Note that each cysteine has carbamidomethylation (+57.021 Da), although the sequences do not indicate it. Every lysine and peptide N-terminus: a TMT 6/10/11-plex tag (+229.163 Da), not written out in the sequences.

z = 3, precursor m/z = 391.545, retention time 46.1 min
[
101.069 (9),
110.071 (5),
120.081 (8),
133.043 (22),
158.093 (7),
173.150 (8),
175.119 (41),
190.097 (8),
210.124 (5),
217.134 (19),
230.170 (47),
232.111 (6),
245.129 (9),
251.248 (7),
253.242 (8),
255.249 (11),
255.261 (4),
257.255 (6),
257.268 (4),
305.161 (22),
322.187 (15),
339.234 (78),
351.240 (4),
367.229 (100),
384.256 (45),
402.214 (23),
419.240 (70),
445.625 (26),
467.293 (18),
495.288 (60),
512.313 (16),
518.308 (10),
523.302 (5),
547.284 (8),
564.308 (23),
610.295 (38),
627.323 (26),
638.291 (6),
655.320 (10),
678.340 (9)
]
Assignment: HQCVPFR
Confidence: confident, 99%
Modifications: only the fixed ones
Chemical formula: C49[13C]4H82N15[15N]O12S
Share of listed intensity explained: 72%
Cleavages seen: 6 of 6
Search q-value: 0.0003
From protein: Large ribosomal subunit protein uL22 (A0A3Q2DDY3)
Protein positions: 55-61
Precursor neutral mass: 1171.613 Da
Peak annotations: 110.07 (immonium H), 120.08 (immonium F), 133.04 (immonium C(cam)), 158.09 (y1-NH3), 175.12 (y1), 210.12 (y3++), 217.13 (int. PF-CO), 230.17 (tag ion), 245.13 (int. PF), 305.16 (y2-NH3), 322.19 (y2), 339.23 (a1), 367.23 (b1), 402.21 (y3-NH3), 419.24 (y3), 467.29 (a2), 495.29 (b2), 518.31 (y4), 627.32 (a3), 638.29 (b3-NH3), 655.32 (b3), 678.34 (y5)

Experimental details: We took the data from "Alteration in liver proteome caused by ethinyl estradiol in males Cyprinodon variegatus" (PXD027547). Derived from Cyprinodon variegatus. Conditions of this sample: run type: fraction series; material: liver; sex: male; TMT mix: 5 ethinyl estradiol 100 ng/L pools and 5 solvent control (DMSO) pools; time: 7 days exposure. For digestion, trypsin was used. Which instrument? LTQ Orbitrap Elite.